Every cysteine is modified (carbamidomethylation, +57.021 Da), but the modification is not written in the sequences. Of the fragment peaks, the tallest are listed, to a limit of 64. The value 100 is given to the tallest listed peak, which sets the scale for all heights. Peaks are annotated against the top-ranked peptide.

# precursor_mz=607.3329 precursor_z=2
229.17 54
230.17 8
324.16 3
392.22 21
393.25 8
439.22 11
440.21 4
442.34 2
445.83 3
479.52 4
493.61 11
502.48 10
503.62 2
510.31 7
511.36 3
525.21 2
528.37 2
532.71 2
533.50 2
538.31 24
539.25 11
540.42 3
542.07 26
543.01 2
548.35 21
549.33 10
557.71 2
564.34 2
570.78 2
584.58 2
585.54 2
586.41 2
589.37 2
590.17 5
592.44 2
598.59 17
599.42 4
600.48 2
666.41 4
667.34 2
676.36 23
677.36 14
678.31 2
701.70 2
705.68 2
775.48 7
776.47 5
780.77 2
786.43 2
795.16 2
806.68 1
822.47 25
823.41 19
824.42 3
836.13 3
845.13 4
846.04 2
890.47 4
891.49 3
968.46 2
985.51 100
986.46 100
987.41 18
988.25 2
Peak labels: 229.17 (y2); 324.16 (b3); 392.22 (y3); 393.25 (y3 M+1); 439.22 (b4); 440.21 (b4 M+1); 445.83 (y7^2); 502.48 (y8^2); 510.31 (a5); 538.31 (b5); 539.25 (b5 M+1); 542.07 (b9^2); 548.35 (y4); 549.33 (y4 M+1); 598.59 (prec-H2O^2); 666.41 (b6); 667.34 (b6 M+1); 676.36 (y5); 775.48 (y6); 822.47 (b7); 890.47 (y7); 985.51 (b8); 986.46 (y8-NH3); 987.41 (y8-NH3 M+1)
Peptide call: (pyro)-QVLDVQRYPL [confident, 99%]
Chemical formula: C56H88N14O16 | Mass error: +0.8 ppm | Bond coverage: 8 of 9 | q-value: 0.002 | Protein: Beta-1,4-galactosyltransferase 1 (B4GALT1, P15291) | Measured neutral mass: 1212.651 Da

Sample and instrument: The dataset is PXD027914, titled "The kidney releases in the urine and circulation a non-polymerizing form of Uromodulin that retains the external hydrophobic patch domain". Derived from Homo sapiens. Enzyme: chymotrypsin. The peptide ions were fragmented by CID. Fragment m/z values are accurate only to about 0.5.